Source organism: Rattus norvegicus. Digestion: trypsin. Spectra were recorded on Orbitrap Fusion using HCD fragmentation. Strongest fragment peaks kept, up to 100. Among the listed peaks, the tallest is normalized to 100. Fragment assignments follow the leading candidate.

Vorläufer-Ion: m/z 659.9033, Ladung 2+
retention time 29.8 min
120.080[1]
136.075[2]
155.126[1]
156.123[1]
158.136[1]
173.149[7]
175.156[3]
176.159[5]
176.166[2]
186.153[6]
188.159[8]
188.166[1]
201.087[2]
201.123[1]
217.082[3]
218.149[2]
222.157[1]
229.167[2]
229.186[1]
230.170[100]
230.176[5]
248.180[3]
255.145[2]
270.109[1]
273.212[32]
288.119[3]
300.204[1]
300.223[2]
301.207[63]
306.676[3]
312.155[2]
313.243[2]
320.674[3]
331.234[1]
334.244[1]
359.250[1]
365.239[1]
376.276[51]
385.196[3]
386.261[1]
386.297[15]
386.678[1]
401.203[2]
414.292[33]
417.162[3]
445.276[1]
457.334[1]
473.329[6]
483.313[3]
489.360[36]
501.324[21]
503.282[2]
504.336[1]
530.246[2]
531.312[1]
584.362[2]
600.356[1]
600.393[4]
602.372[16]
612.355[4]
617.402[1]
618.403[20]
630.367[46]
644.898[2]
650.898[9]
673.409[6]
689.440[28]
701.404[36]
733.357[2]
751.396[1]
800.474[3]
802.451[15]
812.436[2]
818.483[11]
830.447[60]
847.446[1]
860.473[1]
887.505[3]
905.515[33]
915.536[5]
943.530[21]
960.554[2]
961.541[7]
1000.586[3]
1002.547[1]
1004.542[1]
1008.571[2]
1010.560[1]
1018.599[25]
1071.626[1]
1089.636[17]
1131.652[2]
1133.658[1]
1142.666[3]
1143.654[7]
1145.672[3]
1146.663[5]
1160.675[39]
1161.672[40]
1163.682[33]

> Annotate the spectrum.
int. EA = 201.087, int. LS = 201.123, int. SE = 217.082, tag ion = 230.170, int. SEA-H2O = 270.109, a1 = 273.212, int. SEA = 288.119, b1 = 301.207, y1-NH3 = 359.250, y1 = 376.276, a2 = 386.297, int. LSEA = 401.203, b2 = 414.292, int. SEAE = 417.162, a3 = 473.329, b3-H2O = 483.313, y2 = 489.360, b3 = 501.324, y3-H2O = 600.393, a4 = 602.372, b4-H2O = 612.355, y3 = 618.403, b4 = 630.367, prec-H2O^2 = 650.898, a5 = 673.409, y4 = 689.440, b5 = 701.404, y5-H2O = 800.474, a6 = 802.451, b6-H2O = 812.436, y5 = 818.483, b6 = 830.447, y6-H2O = 887.505, y6 = 905.515, a7 = 915.536, b7 = 943.530, y7-H2O = 1000.586, y7 = 1018.599

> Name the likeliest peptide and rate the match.
(tmt)-ALSEAELK(tmt)
Match confidence: secure, 99%

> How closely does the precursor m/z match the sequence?
Theoretical m/z = 659.9028, thus error = +0.8 ppm.

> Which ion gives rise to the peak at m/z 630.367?
That's b4 at m/z 630.367, in other words the first 4 residues (ALSE), charge 1+.

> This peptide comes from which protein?
PH and SEC7 domain-containing protein 1 (Psd, Q9ESQ7), residues 432 to 439; the same sequence is also encoded elsewhere (other genes: 1).